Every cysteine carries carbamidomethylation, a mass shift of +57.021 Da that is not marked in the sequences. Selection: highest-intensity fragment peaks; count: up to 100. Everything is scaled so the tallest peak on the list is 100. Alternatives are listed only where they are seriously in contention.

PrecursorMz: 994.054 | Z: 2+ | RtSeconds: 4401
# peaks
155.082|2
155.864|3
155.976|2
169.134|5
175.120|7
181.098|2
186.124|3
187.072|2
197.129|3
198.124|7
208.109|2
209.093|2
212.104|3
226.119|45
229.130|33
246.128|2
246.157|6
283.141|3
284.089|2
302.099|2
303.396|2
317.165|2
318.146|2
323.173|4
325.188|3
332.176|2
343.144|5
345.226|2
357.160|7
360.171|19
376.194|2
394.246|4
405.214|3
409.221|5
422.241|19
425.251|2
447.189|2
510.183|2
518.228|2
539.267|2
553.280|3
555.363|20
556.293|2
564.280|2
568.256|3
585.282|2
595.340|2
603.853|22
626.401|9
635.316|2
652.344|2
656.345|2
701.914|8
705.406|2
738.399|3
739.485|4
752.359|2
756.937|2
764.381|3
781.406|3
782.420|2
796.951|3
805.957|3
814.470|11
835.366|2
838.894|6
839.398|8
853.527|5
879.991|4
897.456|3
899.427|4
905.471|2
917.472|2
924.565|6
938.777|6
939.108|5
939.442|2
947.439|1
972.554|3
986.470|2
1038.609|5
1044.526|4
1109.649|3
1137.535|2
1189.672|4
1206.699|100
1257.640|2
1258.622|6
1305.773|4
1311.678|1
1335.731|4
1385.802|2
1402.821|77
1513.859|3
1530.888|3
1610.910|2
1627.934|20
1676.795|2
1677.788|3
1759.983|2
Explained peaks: 175.120 [y1] | 246.157 [y2] | 345.226 [y3] | 555.363 [y5] | 626.401 [y6] | 739.485 [y7] | 853.527 [y8] | 924.565 [y9] | 1038.609 [y10] | 1109.649 [y11] | 1206.699 [y12] | 603.853 [y12²⁺] | 1305.773 [y13] | 1402.821 [y14] | 701.914 [y14²⁺] | 1530.888 [y15] | 1627.934 [y16] | 814.470 [y16²⁺] | 879.991 [y17²⁺] | 229.130 [b2] | 360.171 [b3] | 585.282 [b5] | 781.406 [b7] | 1189.672 [y12-NH3] | 595.340 [y12-NH3²⁺] | 1385.802 [y14-NH3] | 1513.859 [y15-NH3] | 1610.910 [y16-NH3] | 805.957 [y16-NH3²⁺] | 212.104 [b2-NH3] | 343.144 [b3-NH3] | 568.256 [b5-NH3] | 764.381 [b7-NH3] | 332.176 [a3] | 169.134 [internal-PV-CO] | 197.129 [internal-PV] | 198.124 [internal-PQ-CO] | 226.119 [internal-PQ] | 283.141 [internal-PAN] | 323.173 [internal-PQP] | 325.188 [internal-QPV] | 357.160 [internal-MPQ] | 422.241 [internal-PQPV]
Shortlist:
- GK[Carbamyl]MPQPVPANANLAPLVAR | 90%
PTMs: carbamylation on K2; Theoretical neutral mass: 1986.0833 Da; Explained intensity: 77%; Bond coverage: 16 of 18; From protein: Large ribosomal subunit protein uL1 (rpl1, Q6M0L0); Position in protein: 127-145; Taxon: Methanococcus maripaludis; Residues the ladder does not order: G1-K2, P15-L16

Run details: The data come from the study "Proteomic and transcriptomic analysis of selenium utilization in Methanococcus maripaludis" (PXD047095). The sample was sourced from Methanococcus maripaludis. The sample: strain: JJ (DSM 2067); genome: CP026606; material: cells; medium: McSe medium. The digesting enzyme was trypsin. Tandem mass spectra were obtained on Q Exactive by means of HCD fragmentation.